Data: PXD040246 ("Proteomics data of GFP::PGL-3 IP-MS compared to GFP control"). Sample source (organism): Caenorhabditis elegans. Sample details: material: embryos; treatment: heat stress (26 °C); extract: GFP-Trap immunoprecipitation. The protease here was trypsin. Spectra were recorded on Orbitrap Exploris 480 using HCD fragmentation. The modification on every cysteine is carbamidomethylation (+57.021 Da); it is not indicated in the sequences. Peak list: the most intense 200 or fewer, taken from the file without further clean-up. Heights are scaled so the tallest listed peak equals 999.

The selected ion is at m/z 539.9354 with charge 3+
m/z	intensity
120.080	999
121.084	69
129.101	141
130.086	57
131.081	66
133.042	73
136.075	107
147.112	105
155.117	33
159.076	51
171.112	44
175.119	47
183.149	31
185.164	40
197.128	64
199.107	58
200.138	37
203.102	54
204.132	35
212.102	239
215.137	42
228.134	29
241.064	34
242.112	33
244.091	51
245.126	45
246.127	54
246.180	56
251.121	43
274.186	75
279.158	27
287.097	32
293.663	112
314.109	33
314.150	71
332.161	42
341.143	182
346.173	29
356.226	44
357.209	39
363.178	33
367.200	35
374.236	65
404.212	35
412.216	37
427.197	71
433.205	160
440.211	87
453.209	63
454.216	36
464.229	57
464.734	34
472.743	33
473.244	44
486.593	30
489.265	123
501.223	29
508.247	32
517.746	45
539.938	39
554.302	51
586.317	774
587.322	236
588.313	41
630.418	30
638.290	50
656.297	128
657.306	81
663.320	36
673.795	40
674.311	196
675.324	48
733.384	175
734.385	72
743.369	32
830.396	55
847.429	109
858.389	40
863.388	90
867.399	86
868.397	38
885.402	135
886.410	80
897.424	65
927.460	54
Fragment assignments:
120.080 imm(F)
121.084 imm(F) 13C
129.101 y1-H2O
130.086 y1-NH3
147.112 y1
171.112 a2
199.107 b2
200.138 int(QV-CO)
212.102 int(PN)
228.134 int(QV)
242.112 int(SPG)
244.091 int(DQ)
245.126 int(PF)
246.180 y2
293.663 y5++
314.150 int(PFS-H2O)
332.161 int(PFS)
341.143 int(PDQ)
346.173 b3
356.226 y3-H2O
357.209 y3-NH3
367.200 y6++
374.236 y3
433.205 b4
440.211 int(PDQV)
453.209 int(PGSPN)
454.216 int(PGSPN) 13C
464.229 y8-NH3++
464.734 y8-NH3++ 13C
472.743 y8++
489.265 y4
586.317 y5
587.322 y5 13C
656.297 b7-H2O
657.306 b7-H2O 13C
674.311 b7
733.384 y6
734.385 y6 13C
830.396 y7-NH3
847.429 y7
867.399 b9-H2O
868.397 b9-H2O 13C
885.402 b9
886.410 b9 13C
927.460 y8-NH3
Shortlist: {"TPFSPGSPNFPDQVK": 0.99}
Mods: none; Precursor error: +0.6 ppm; Share of listed intensity explained: 74%; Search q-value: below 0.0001; Protein match: WD_REPEATS_REGION domain-containing protein (sec-31, G5EFY6); Species: Caenorhabditis elegans